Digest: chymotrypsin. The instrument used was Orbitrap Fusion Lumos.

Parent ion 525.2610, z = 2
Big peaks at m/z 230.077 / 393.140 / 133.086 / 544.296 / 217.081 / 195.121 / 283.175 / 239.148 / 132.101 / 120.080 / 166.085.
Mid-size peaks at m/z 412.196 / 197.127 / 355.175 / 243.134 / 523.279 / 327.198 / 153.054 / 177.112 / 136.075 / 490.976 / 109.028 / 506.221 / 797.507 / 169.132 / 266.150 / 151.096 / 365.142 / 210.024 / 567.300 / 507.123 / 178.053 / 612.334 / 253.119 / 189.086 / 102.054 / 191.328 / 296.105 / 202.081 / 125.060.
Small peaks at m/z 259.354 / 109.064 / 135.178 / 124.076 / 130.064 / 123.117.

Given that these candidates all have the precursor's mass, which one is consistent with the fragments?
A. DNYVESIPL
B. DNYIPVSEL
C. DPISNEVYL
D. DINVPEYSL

B.

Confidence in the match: secure
Fragment matches:
102.054 Imm-E
132.101 y1
136.075 Imm-Y
202.081 a2
230.077 b2
243.134 y2-H2O
365.142 a3
393.140 b3
506.221 b4
544.296 y5